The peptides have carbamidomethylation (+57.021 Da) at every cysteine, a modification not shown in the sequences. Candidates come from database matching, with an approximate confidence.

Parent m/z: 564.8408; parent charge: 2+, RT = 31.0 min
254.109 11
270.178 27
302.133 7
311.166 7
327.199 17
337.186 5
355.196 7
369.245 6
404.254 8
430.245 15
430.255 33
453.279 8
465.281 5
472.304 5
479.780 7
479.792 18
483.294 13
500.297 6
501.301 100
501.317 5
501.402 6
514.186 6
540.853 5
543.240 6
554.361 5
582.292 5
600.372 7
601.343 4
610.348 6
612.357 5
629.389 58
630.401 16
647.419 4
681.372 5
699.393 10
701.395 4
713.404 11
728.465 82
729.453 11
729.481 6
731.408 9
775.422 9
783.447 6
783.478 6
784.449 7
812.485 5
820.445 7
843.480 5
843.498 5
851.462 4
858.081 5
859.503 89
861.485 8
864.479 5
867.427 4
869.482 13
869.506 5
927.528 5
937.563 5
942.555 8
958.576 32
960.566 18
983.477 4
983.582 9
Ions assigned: 270.178: b3, 355.196: internal PGSI, 404.254: y4, 430.255: y8^2, 479.792: y9^2, 483.294: y5-H2O, 500.297: b5, 501.301: y5, 629.389: y6, 728.465: y7, 859.503: y8, 869.482: b9, 958.576: y9
Proposed sequence: GLVMVKPGSIK (confident, 99%)
Modifications: none
Molecular formula: C51H93N13O13S
Calculated mass: 1127.6737 Da
Backbone bonds with an ion: 7 of 10
From protein: Elongation factor Tu, mitochondrial (TUFM, P49411)
Protein's organism: Homo sapiens
Precursor neutral mass: 1127.667 Da

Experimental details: Organism of origin: Homo sapiens. Experimental condition: material: esophagogastric junction tissue. Digestion of the proteins employed trypsin. Data acquired on autoflex.